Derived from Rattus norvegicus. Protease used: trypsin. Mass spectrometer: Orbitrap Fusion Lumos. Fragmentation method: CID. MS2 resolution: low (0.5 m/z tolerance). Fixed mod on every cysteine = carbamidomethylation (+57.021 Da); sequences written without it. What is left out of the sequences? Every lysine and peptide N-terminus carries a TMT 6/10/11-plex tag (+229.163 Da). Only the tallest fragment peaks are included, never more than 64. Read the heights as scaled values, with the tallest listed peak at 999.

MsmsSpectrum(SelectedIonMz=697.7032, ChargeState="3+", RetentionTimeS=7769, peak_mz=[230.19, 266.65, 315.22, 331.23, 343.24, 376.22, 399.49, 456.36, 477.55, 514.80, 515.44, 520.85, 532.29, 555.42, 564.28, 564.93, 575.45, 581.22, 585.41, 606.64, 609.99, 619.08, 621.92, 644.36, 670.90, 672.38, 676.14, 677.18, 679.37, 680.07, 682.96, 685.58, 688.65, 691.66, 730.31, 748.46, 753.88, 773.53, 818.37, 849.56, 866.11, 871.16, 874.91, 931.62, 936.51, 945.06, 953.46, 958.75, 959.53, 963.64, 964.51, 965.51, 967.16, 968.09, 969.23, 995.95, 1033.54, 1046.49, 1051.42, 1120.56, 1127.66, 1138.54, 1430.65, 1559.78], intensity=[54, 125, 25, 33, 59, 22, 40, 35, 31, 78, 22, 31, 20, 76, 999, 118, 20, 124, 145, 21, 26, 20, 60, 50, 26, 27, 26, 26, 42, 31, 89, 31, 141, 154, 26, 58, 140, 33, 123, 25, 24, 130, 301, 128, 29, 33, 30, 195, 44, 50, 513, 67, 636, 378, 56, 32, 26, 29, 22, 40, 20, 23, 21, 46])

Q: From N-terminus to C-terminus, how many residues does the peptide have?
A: 13 residues long.

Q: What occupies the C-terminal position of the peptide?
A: R (arginine).

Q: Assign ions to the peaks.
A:
* 532.29 = y2
* 266.65 = y2(2+)
* 331.23 = y3(2+)
* 953.46 = y5
* 520.85 = y6(2+)
* 1127.66 = y7
* 564.28 = y7(2+)
* 621.92 = y8(2+)
* 672.38 = y9(2+)
* 753.88 = y10(2+)
* 818.37 = y11(2+)
* 874.91 = y12(2+)
* 343.24 = b1
* 456.36 = b2
* 585.41 = b3
* 748.46 = b4
* 849.56 = b5
* 964.51 = b6
* 1051.42 = b7
* 1138.54 = b8
* 1430.65 = b10
* 1559.78 = b11
* 958.75 = b12(2+)
* 515.44 = y2-NH3
* 644.36 = y3-NH3
* 773.53 = y4-NH3
* 1033.54 = b7-H2O
* 1120.56 = b8-H2O
* 315.22 = a1
* 691.66 = p-H2O(3+)
* 965.51 = b6 13C

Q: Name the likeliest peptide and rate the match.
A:
1. LLEYTDSSYEEKR (very strong)

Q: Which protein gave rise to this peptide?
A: Glutathione S-transferase Mu 4 (Gstm4, Q5BK56), residues 20 to 32 (other genes whose proteins hold it: 6).

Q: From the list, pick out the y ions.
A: y2, y3, y5, y6, y7, y8, y9, y10, y11 and y12.

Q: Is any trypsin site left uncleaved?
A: Cleavage did not occur after K12; the total is 1.